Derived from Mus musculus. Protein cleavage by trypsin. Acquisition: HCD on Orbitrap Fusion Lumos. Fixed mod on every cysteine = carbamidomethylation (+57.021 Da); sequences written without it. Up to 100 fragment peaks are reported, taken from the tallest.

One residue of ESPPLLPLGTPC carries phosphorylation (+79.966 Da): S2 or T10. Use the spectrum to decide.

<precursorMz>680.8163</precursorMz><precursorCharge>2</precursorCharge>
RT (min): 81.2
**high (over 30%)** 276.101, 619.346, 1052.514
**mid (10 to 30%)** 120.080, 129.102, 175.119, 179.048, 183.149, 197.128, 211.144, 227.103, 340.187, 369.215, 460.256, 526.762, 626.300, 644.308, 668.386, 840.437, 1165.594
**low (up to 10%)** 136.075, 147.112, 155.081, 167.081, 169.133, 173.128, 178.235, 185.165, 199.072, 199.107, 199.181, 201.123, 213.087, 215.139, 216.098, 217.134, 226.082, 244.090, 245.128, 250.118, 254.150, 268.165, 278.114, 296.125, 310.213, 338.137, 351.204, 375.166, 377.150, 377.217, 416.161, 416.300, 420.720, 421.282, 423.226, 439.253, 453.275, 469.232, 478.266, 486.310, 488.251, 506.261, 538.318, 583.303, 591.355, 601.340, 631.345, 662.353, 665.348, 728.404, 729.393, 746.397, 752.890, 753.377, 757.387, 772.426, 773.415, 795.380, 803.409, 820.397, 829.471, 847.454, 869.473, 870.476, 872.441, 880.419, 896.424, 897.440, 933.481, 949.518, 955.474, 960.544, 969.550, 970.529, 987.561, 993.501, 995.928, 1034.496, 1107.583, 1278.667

ES[Phospho]PPLLPLGTPC, with S2 as the site. Take y6 at 644.308, y7 at 757.387 and y8 at 870.476: this evidence fits S2 and not T10.

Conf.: almost certain, 99%
Fragment assignments:
179.048,y1
199.072,b2-98
268.165,internal-PLG
276.101,y2
296.125,b3-98
369.215,internal-PLGT
377.150,y3
416.161,y4-18
421.282,internal-PPLL
506.261,b5-98
619.346,b6-98
626.300,y6-18
644.308,y6
757.387,y7
870.476,y8
949.518,y9-18
987.561,b10-98